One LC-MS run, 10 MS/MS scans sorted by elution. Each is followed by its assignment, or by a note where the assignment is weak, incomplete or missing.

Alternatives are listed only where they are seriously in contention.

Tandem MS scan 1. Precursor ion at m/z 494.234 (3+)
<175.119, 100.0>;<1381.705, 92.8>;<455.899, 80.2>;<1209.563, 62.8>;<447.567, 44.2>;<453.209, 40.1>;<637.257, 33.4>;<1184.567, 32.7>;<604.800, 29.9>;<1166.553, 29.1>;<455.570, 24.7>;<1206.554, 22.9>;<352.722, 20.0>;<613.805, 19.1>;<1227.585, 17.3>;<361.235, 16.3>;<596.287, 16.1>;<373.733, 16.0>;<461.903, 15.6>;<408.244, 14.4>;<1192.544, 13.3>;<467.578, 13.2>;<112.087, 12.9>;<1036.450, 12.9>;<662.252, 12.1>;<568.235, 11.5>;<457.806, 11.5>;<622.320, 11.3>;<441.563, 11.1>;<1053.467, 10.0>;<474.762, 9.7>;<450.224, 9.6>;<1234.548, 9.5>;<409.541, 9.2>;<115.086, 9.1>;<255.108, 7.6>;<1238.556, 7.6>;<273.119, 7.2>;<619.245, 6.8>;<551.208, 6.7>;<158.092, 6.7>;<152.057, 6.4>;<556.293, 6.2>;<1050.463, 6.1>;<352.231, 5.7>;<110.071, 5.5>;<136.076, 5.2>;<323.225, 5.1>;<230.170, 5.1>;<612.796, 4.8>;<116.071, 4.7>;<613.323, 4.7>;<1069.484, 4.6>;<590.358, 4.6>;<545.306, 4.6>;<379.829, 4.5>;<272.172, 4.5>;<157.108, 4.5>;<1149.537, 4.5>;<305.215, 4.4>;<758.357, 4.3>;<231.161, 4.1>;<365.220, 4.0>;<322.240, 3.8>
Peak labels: 175.12 (y1 +R), 453.21 (y3 +YD), 568.24 (y4 +D), 231.16 (b1^2 +[TMTpro]-R), 590.36 (b2 +E), 373.73 (b3^2 +R), 157.11 (y1-18), 158.09 (y1-17), 273.12 (y2-17), 551.21 (y4-17), 637.26 (y5-98), 365.22 (b3-17^2), 408.24 (b4-98^2), 604.80 (b7-98^2), 112.09 (imm R-17), 136.08 (imm Y), 305.22 (intact tag)
Possible sequences:
#1 [TMTpro]-RERS[Phospho]DYDR (0.99)
Mods: a TMTpro tag on the N-terminus and phosphorylation on S4 | Molecular formula: C51[13C]7H95N18[15N]2O23P | Share of listed intensity explained: 29% | Backbone bonds with an ion: 6 of 7 | Organism: Mus musculus | Residues the ladder does not order: Y6-D7

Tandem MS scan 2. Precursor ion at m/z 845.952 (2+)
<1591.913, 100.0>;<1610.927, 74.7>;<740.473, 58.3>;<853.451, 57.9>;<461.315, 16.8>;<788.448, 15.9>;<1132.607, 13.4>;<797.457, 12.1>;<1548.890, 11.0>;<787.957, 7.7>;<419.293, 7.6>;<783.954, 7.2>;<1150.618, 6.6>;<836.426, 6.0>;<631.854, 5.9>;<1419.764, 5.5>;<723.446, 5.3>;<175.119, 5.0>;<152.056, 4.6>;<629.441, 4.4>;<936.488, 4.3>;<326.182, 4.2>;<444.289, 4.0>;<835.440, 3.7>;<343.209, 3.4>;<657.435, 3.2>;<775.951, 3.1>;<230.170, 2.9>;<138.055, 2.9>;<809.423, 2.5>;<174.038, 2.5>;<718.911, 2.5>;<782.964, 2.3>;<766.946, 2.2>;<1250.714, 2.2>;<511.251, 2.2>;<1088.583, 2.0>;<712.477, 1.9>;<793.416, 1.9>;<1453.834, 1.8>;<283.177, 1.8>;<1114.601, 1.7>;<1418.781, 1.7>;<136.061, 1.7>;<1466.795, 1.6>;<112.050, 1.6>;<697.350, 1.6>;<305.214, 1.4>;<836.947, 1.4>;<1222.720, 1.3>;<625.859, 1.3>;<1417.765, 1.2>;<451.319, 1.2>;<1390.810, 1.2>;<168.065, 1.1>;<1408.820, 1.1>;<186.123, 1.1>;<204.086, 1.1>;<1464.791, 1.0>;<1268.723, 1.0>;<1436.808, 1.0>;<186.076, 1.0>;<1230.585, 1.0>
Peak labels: 175.12 (y1 +R), 343.21 (y3 +PA), 853.45 (y8), 1230.59 (y11 +PVT[Phospho]), 461.32 (b1 +[TMTpro]-R), 657.44 (b3 +PV), 326.18 (y3-17), 835.44 (y8-18), 836.43 (y8-17), 936.49 (y9-98), 1132.61 (y11-98), 740.47 (b4-98), 1250.71 (b9-98), 625.86 (b9-98^2), 629.44 (a3), 836.95 (precursor-18^2), 511.25 (internal-PPSQT), 305.21 (intact tag)
Possible sequences:
#1 [TMTpro]-RPVT[Phospho]PPSQTPAR (0.90)
Mods: a TMTpro tag on the N-terminus and phosphorylation on T4 | Molecular formula: C64[13C]7H121N20[15N]2O23P | Share of listed intensity explained: 37% | Backbone bonds with an ion: 5 of 11 | Organism: Mus musculus | Residues the ladder does not order: P2-V3, P5-T9, P10-A11

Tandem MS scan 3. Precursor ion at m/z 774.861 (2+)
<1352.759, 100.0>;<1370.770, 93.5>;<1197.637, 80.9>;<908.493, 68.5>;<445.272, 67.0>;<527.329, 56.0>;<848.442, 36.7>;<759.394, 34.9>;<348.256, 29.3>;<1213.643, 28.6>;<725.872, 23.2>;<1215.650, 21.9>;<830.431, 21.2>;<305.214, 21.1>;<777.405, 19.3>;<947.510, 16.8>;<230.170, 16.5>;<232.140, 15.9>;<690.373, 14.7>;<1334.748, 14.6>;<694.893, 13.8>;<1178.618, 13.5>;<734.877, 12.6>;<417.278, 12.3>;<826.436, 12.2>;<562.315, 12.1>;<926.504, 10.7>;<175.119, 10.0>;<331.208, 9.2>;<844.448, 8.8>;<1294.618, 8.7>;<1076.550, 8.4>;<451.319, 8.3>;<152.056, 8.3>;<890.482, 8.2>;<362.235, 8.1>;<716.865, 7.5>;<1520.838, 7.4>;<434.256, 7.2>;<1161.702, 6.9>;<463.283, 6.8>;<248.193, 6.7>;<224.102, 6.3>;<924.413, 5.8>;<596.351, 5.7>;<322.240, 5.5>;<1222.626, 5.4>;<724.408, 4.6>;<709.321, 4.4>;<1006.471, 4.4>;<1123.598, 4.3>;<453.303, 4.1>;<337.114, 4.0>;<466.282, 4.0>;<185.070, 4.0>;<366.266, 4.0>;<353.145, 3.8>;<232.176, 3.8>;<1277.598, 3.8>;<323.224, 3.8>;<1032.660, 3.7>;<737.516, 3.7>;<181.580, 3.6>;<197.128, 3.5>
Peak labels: 175.12 (y1 +R), 232.14 (y2 +G), 331.21 (y3 +V), 527.33 (y5 +PV), 1006.47 (y9), 362.24 (b1 +[TMTpro]-G), 596.35 (y6-98), 724.41 (y7-98), 908.49 (y9-98), 445.27 (b2-98), 709.32 (b4-18), 924.41 (b6-98), 725.87 (precursor-98^2), 305.21 (intact tag)
Possible sequences:
#1 [TMTpro]-GT[Phospho]PSQS[Phospho]PVVGR (0.98)
Mods: a TMTpro tag on the N-terminus, phosphorylation on T2 and phosphorylation on S6 | Molecular formula: C53[13C]7H104N16[15N]2O25P2 | Share of listed intensity explained: 28% | Backbone bonds with an ion: 6 of 10 | Organism: Mus musculus | Residues the ladder does not order: P3-S6, P7-V8

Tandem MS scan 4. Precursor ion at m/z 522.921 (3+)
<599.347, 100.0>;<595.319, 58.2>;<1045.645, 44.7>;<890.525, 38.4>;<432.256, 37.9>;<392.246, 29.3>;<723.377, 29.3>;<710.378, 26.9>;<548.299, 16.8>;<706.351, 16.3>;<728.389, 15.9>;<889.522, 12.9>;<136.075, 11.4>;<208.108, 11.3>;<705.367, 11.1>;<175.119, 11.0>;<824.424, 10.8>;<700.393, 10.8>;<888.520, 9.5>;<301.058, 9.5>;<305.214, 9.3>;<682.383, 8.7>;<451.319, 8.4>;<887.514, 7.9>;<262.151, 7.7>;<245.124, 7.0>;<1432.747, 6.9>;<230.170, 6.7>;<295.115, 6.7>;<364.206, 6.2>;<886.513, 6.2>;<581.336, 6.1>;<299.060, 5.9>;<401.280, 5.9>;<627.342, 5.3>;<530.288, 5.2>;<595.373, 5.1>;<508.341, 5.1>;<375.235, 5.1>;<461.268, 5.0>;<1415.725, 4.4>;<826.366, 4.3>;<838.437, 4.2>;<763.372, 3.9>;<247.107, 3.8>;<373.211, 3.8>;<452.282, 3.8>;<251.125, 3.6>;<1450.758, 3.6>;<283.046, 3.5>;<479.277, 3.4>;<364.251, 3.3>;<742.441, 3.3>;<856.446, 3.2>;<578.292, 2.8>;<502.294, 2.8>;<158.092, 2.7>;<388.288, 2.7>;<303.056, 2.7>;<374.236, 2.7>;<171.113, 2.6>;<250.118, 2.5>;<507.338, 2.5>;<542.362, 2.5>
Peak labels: 175.12 (y1 +R), 262.15 (y2 +S), 375.24 (y3 +L), 432.26 (y4 +G), 595.32 (y5 +Y), 723.38 (y6 +Q), 824.42 (y7 +T), 392.25 (b1 +[TMTpro]-S), 479.28 (b2 +S), 158.09 (y1-17), 245.12 (y2-17), 578.29 (y5-17), 705.37 (y6-18), 706.35 (y6-17), 461.27 (b2-18), 548.30 (b3-98), 826.37 (b5-18), 364.25 (a1), 136.08 (imm Y), 305.21 (intact tag)
Possible sequences:
#1 [TMTpro]-SSS[Phospho]PTQYGLSR (0.98)
Mods: a TMTpro tag on the N-terminus and phosphorylation on S3 | Molecular formula: C57[13C]7H105N16[15N]2O25P | Share of listed intensity explained: 39% | Backbone bonds with an ion: 9 of 10 | Organism: Mus musculus | Residues the ladder does not order: S3-P4

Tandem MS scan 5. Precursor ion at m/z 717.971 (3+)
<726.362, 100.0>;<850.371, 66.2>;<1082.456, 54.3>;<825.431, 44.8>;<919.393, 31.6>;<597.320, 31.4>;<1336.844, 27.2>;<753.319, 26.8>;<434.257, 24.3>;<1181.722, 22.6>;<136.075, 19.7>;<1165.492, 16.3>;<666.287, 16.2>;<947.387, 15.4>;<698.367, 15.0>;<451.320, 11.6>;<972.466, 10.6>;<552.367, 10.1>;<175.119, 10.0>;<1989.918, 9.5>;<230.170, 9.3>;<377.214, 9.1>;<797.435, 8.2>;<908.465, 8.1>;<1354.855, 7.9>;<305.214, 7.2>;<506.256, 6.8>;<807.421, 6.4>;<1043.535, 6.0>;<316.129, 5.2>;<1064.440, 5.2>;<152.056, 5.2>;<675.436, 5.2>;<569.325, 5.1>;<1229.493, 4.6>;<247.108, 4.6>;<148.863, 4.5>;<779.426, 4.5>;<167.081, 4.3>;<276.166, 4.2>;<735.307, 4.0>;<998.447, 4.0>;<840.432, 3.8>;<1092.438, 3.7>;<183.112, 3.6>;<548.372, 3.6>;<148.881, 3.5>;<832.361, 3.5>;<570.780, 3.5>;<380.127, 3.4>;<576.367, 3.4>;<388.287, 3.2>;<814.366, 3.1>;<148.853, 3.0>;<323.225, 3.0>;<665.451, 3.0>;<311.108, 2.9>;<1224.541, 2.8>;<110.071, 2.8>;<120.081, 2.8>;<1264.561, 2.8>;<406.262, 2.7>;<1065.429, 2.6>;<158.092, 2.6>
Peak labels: 175.12 (y1 +R), 276.17 (y2 +T), 377.21 (y3 +T), 506.26 (y4 +E), 666.29 (y5 +C[Carbamidomethyl]), 753.32 (y6 +S), 850.37 (y7 +P), 434.26 (b1 +[TMTpro]-E), 597.32 (b2 +Y), 726.36 (b3 +E), 825.43 (b4 +V), 972.47 (b5 +M[Oxidation]), 158.09 (y1-17), 735.31 (y6-18), 832.36 (y7-18), 919.39 (y8-98), 1082.46 (y9-98), 1229.49 (y10-98), 807.42 (b4-18), 908.47 (b5-64), 406.26 (a1), 569.33 (a2), 698.37 (a3), 797.44 (a4), 311.11 (internal-M[Oxidation]Y), 136.08 (imm Y), 305.21 (intact tag)
Possible sequences:
#1 [TMTpro]-EYEVM[Oxidation]YS[Phospho]PSC[Carbamidomethyl]ETTR (0.99)
Mods: a TMTpro tag on the N-terminus, oxidation on M5, phosphorylation on S7 and carbamidomethylation on C10 | Molecular formula: C81[13C]7H136N19[15N]2O35PS2 | Share of listed intensity explained: 69% | Backbone bonds with an ion: 12 of 13 | Organism: Mus musculus | Residues the ladder does not order: Y6-S7

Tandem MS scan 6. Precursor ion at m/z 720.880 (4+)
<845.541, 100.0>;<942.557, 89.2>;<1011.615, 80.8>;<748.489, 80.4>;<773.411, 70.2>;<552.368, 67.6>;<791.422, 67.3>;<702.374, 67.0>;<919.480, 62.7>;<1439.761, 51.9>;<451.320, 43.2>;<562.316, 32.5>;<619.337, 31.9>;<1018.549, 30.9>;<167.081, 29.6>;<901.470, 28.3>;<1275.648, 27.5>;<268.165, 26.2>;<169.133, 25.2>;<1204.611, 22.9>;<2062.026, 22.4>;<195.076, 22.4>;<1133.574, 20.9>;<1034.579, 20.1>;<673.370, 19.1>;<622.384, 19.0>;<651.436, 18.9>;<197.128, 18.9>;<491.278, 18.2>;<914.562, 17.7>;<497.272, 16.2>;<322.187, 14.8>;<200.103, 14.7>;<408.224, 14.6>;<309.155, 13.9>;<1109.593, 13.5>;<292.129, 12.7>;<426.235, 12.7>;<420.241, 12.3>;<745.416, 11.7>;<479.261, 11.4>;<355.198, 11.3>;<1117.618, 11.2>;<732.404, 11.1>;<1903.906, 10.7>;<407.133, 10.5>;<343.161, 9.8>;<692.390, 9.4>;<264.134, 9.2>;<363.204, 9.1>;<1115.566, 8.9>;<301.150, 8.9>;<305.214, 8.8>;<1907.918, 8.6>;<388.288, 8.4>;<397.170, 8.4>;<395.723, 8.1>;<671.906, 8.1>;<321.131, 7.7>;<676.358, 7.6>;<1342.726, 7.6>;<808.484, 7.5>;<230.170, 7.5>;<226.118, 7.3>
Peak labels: 451.32 (y1 +K[TMTpro]), 552.37 (y2 +T), 651.44 (y3 +V), 748.49 (y4 +P), 845.54 (y5 +P), 1109.59 (y7 +PS[Phospho]), 420.24 (b1 +[TMTpro]-D), 491.28 (b2 +A), 562.32 (b3 +A), 619.34 (b4 +G), 791.42 (b6 +TA), 919.48 (b7 +Q), 1018.55 (b8 +V), 1133.57 (b9 +D), 1204.61 (b10 +A), 1275.65 (b11 +A), 914.56 (y6-98), 1011.62 (y7-98), 702.37 (b5-18), 773.41 (b6-18), 901.47 (b7-18), 1115.57 (b9-18), 169.13 (internal-PV-28), 197.13 (internal-PV), 200.10 (internal-AQ), 268.17 (internal-APV), 301.15 (internal-TAQ), 343.16 (internal-QVD), 355.20 (internal-PVAS), 407.13 (internal-AAPS[Phospho]), 426.24 (internal-PVASA), 497.27 (internal-PVASAA), 305.21 (intact tag)
Possible sequences:
#1 [TMTpro]-DAAGTAQVDAAPVASAAPS[Phospho]PPVTK[TMTpro] (0.99)
Mods: a TMTpro tag on the N-terminus, phosphorylation on S19 and a TMTpro tag on K24 | Molecular formula: C110[13C]14H205N28[15N]4O43P | Share of listed intensity explained: 68% | Backbone bonds with an ion: 16 of 23 | Organism: Mus musculus | Residues the ladder does not order: T5-A6, P12-A17, P18-S19

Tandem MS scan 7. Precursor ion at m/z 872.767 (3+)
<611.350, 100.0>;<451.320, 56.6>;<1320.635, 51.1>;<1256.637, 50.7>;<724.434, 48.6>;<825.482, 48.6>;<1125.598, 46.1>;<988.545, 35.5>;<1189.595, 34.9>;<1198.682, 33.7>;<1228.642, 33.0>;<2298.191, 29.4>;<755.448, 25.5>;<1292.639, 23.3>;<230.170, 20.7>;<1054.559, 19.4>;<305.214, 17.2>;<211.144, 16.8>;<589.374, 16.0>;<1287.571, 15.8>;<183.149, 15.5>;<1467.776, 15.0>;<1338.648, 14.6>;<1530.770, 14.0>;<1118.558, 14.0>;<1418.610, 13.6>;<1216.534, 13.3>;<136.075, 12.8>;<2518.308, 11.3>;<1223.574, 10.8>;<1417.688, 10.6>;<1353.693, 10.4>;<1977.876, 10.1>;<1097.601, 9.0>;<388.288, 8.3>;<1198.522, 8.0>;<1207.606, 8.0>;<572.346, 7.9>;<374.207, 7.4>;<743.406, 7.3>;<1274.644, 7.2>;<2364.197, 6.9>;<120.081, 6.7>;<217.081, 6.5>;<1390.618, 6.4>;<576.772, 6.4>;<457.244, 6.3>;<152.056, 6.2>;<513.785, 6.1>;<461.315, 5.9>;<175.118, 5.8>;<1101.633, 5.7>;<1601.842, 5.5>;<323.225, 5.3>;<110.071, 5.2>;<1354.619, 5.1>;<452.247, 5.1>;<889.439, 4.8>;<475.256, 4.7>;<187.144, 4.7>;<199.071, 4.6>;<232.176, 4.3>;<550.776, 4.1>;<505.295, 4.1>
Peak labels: 451.32 (y1 +K[TMTpro]), 611.35 (y2 +C[Carbamidomethyl]), 724.43 (y3 +L), 825.48 (y4 +T), 988.55 (y5 +Y), 1101.63 (y6 +L), 1198.68 (y7 +P), 461.32 (b1 +[TMTpro]-R), 589.37 (b2 +Q), 1216.53 (b7), 1287.57 (b8 +A), 1418.61 (b9 +M), 572.35 (b2-17), 755.45 (b4-98), 1118.56 (b7-98), 1198.52 (b7-18), 1189.60 (b8-98), 1223.57 (b8-64), 1320.64 (b9-98), 1354.62 (b9-64), 1417.69 (b10-98), 1530.77 (b11-98), 1390.62 (a9), 183.15 (internal-PL-28), 199.07 (internal-SE-18), 211.14 (internal-PL), 217.08 (internal-SE), 374.21 (internal-PLY), 475.26 (internal-PLYT), 136.08 (imm Y), 305.21 (intact tag)
Possible sequences:
#1 [TMTpro]-RQPS[Phospho]M[Oxidation]SEAMPLYTLC[Carbamidomethyl]K[TMTpro] (0.85)
#2 [TMTpro]-RQPSM[Oxidation]S[Phospho]EAMPLYTLC[Carbamidomethyl]K[TMTpro] (0.15)
These differ only in where the modification sits.
Mods: a TMTpro tag on the N-terminus, phosphorylation on S4, oxidation on M5, carbamidomethylation on C15 and a TMTpro tag on K16 | Molecular formula: C97[13C]14H185N24[15N]4O35PS3 | Share of listed intensity explained: 62% | Backbone bonds with an ion: 11 of 15 | Organism: Mus musculus | Residues the ladder does not order: P3-E7

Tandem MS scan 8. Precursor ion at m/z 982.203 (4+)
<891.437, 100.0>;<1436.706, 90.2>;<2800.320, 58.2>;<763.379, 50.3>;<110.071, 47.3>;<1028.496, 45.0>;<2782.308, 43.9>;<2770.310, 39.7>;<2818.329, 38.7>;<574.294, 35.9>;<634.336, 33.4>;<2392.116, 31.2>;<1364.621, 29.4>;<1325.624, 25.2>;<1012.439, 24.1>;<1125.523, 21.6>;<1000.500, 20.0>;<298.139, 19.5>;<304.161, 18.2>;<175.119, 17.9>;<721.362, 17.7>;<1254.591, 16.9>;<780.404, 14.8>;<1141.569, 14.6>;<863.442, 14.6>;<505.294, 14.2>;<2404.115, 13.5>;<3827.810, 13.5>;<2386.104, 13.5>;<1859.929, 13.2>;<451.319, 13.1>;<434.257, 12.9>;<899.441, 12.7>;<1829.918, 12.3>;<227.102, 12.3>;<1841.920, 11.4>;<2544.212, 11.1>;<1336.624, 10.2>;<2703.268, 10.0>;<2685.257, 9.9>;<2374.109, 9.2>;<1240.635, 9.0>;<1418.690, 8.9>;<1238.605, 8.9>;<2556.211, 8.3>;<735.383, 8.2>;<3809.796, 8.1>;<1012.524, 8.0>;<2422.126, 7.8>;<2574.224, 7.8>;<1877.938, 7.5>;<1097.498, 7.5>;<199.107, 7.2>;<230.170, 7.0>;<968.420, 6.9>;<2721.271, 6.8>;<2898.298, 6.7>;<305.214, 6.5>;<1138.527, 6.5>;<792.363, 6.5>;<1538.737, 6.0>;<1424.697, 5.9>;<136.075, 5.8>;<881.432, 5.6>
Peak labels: 175.12 (y1 +R), 304.16 (y2 +E), 1012.44 (y8), 1125.52 (y9 +L), 1238.61 (y10 +I), 1436.71 (y12 +PT), 2898.30 (y24), 434.26 (b1 +[TMTpro]-E), 505.29 (b2 +A), 634.34 (b3 +E), 763.38 (b4 +E), 891.44 (b5 +Q), 1028.50 (b6 +H), 1254.59 (b8 +PE), 1325.62 (b9 +A), 1424.70 (b10 +V), 1538.74 (b11 +N), 1418.69 (y12-18), 1859.93 (y16-98), 2404.12 (y20-98), 2574.22 (y22-98), 2800.32 (y24-98), 2392.12 (b18-98), 735.38 (a4), 863.44 (a5), 1000.50 (a6), 199.11 (internal-PT), 227.10 (internal-PE), 298.14 (internal-PEA), 110.07 (imm H), 136.08 (imm Y), 305.21 (intact tag)
Possible sequences:
#1 [TMTpro]-EAEEQHPEAVNWEDRPST[Phospho]PTILGYEVMEER (0.70)
#2 [TMTpro]-EAEEQHPEAVNWEDRPS[Phospho]TPTILGYEVMEER (0.30)
These differ only in where the modification sits.
Organism: Mus musculus

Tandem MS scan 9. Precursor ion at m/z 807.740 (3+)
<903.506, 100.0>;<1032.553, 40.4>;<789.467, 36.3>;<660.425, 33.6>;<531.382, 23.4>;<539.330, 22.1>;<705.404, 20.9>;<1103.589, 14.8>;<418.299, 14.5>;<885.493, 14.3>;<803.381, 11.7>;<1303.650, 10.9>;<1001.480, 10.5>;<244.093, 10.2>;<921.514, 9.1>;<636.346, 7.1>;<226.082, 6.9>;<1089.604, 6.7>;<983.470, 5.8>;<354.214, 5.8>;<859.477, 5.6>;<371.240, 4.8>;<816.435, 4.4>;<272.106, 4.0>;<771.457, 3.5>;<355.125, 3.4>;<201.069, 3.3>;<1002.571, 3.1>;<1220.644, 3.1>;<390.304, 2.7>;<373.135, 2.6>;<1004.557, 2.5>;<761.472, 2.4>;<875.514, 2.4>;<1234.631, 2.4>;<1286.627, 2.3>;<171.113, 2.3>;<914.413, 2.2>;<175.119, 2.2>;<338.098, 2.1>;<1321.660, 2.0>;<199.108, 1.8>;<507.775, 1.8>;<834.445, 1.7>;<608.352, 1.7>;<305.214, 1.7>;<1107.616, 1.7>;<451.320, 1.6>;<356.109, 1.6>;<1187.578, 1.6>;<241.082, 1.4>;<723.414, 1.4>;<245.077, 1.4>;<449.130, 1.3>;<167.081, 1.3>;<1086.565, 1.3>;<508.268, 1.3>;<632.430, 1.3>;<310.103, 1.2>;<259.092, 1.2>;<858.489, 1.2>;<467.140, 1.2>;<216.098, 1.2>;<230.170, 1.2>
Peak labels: 175.12 (y1 +R), 371.24 (y3 +PV), 539.33 (y5 +PA), 803.38 (y7 +PS[Phospho]), 1001.48 (y9 +PT), 1187.58 (y11 +SV), 418.30 (b1 +[TMTpro]-L), 531.38 (b2 +L), 660.43 (b3 +E), 789.47 (b4 +E), 903.51 (b5 +N), 1032.55 (b6 +E), 1103.59 (b7 +A), 1234.63 (b8 +M), 1321.66 (b9 +S), 354.21 (y3-17), 608.35 (y6-98), 705.40 (y7-98), 983.47 (y9-18), 1002.57 (y10-98), 1089.60 (y11-98), 1220.64 (y12-98), 771.46 (b4-18), 885.49 (b5-18), 1086.57 (b7-17), 1303.65 (b9-18), 390.30 (a1), 632.43 (a3), 761.47 (a4), 875.51 (a5), 1004.56 (a6), 171.11 (internal-PT-28), 199.11 (internal-PT), 216.10 (internal-EN-28), 226.08 (internal-EN-18), 241.08 (internal-EE-18), 244.09 (internal-EN), 259.09 (internal-EE), 355.13 (internal-EEN-18), 373.14 (internal-EEN), 305.21 (intact tag)
Possible sequences:
#1 [TMTpro]-LLEENEAMSVPTPS[Phospho]PAPVR (0.99)
Mods: a TMTpro tag on the N-terminus and phosphorylation on S14 | Molecular formula: C96[13C]7H171N24[15N]2O36PS | Share of listed intensity explained: 88% | Backbone bonds with an ion: 14 of 18 | Organism: Mus musculus | Residues the ladder does not order: P11-T12, P13-S14, P15-A16, P17-V18

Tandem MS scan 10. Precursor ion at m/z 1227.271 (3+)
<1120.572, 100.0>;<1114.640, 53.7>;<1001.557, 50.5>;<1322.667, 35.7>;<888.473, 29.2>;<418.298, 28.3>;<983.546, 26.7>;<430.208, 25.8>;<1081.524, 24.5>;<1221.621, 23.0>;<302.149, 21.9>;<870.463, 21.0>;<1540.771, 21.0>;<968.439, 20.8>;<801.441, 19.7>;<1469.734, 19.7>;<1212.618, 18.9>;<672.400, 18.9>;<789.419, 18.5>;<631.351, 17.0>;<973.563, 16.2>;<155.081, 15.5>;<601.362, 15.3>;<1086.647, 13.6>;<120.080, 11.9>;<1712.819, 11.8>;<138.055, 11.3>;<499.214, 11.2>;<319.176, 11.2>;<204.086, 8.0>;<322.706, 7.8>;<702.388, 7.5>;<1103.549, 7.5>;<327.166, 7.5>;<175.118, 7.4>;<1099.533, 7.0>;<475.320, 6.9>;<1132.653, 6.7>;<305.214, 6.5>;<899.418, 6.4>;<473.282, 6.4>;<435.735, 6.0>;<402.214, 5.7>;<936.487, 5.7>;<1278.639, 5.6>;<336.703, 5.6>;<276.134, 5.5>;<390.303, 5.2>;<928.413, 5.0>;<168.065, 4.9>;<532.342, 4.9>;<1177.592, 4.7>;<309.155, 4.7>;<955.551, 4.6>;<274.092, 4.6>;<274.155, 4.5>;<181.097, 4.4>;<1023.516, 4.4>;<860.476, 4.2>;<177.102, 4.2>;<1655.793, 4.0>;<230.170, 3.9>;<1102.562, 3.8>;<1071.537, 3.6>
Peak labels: 175.12 (y1 +R), 473.28 (y4 +GLQ), 631.35 (y6 +GT), 702.39 (y7 +A), 789.42 (y8 +S), 936.49 (y9 +F), 1023.52 (y10 +S), 1120.57 (y11 +P), 1221.62 (y12 +T), 1322.67 (y13 +T), 1469.73 (y14 +F), 1540.77 (y15 +A), 1655.79 (y16 +D), 1712.82 (y17 +G), 418.30 (b1 +[TMTpro]-L), 475.32 (b2 +G), 532.34 (b3 +G), 899.42 (b6 +S[Phospho]AE), 1099.53 (b8 +SL), 1212.62 (b9 +I), 1102.56 (y11-18), 1103.55 (y11-17), 601.36 (b4-98), 672.40 (b5-98), 801.44 (b6-98), 888.47 (b7-98), 968.44 (b7-18), 1001.56 (b8-98), 1081.52 (b8-18), 1114.64 (b9-98), 390.30 (a1), 1071.54 (a8), 155.08 (internal-PG), 276.13 (internal-FQ), 302.15 (internal-PGF), 309.16 (internal-QPT-18), 327.17 (internal-QPT), 430.21 (internal-PGFQ), 499.21 (internal-PTQGD), 120.08 (imm F), 305.21 (intact tag)
Possible sequences:
#1 [TMTpro]-LGGS[Phospho]AESLIPGFQPTQGDAFTTPSFSAGTGLQR (0.99)
Mods: a TMTpro tag on the N-terminus and phosphorylation on S4 | Molecular formula: C153[13C]7H249N40[15N]2O55P | Share of listed intensity explained: 79% | Backbone bonds with an ion: 20 of 32 | Organism: Mus musculus | Residues the ladder does not order: S4-E6, S7-L8, P10-Q16, G28-T29, G30-Q32

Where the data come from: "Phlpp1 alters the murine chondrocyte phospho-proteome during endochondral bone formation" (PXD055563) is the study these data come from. The sample is from Mus musculus. The sample: material: chondrocytes; extract: phosphopeptide enriched (Fe-NTA); fraction: 04. The protease used was trypsin. Data acquired on Orbitrap Fusion Lumos.